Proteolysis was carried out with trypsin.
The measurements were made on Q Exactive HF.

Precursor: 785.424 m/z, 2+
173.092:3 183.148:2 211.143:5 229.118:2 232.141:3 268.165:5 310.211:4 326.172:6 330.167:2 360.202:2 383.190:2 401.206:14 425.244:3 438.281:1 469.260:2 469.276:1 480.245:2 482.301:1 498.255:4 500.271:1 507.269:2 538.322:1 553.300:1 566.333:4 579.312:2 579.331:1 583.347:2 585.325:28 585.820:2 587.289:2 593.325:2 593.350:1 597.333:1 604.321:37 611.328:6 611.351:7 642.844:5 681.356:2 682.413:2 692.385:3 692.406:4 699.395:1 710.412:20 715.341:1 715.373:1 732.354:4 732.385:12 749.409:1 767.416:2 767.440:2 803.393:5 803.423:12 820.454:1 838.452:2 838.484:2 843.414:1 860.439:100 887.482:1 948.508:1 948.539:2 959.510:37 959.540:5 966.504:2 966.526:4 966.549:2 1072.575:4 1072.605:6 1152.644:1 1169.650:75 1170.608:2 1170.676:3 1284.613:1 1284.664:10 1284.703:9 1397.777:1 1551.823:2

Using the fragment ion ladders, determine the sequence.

The precursor appears at m/z 785.424 with charge 2+; its neutral mass is 1568.833 Da.

y series read C-terminus first; origin at water plus a proton (19.018):
y2 232.141: +213.123 = maybe G + R, or N + V; order not shown
y3 360.202: +128.061 = Q
y4 507.269: +147.067 = F
y5 604.321: +97.052 = P
y6 732.385: +128.064 = Q
y7 803.423: +71.038 = A
y8 860.439: +57.016 = G
y9 959.510: +99.071 = V
y10 1072.575: +113.065 = L/I
y12 1284.664: +212.089 = maybe D + P; order not shown
Taking the last y ion from MH+ leaves 285.18 = a gap, left open

b series (read from the N-terminus; start 1.007, a proton):
b2 173.092: +172.085 = maybe A + T; order not shown
b4 401.206: +228.114 = maybe D + L/I, or E + V; order not shown
b5 498.255: +97.049 = P
b6 611.351: +113.096 = L/I
b7 710.412: +99.061 = V
b8 767.440: +57.028 = G
b10 966.526: +199.086 = maybe A + Q; order not shown

From b 173.092, y 1284.664 and the neutral mass: 113.09 = L/I
From b 401.206, y 1284.664 and the neutral mass: 115.02 = D

The steps fix (172.085 Da)LDPLVGAQPFQ(213.123 Da), where a mass stands for residues that they leave open. Leu and Ile weigh the same, so both are written L.

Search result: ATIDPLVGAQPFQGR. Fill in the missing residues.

172.085 = AT (calculated 172.085)
213.123 = GR (calculated 213.123)
The peptide's calculated mass is 1568.831 Da.

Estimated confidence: very high
Annotated peaks: 860.439 = y_8; 1169.650 = y_11; 604.321 = y_5; 959.510 = y_9; 585.325 = y_11++; 710.412 = b_7; 401.206 = b_4; 732.385 = y_6; 803.423 = y_7; 1284.664 = y_12; 611.351 = b_6; 326.172 = int. IDP; 268.165 = b_3-H2O; 211.143 = int. PL; 642.844 = y_12++; 966.526 = b_10; 1072.575 = y_10; 498.255 = b_5; 310.211 = int. PLV; 692.406 = b_7-H2O; 566.333 = int. PLVGAQ; 425.244 = int. DPLV; 173.092 = b_2; 232.141 = y_2; 330.167 = int. TID; 480.245 = b_5-H2O; 838.452 = b_9; 767.440 = b_8; 360.202 = y_3; 682.413 = a_7; 507.269 = y_4; 229.118 = int. ID; 383.190 = b_4-H2O; 587.289 = y_5-NH3; 593.325 = b_6-H2O; 583.347 = a_6; 183.148 = int. PL-CO; 843.414 = y_8-NH3; 948.508 = b_10-H2O; 820.454 = b_9-H2O; 749.409 = b_8-H2O; 715.341 = y_6-NH3; 1397.777 = y_13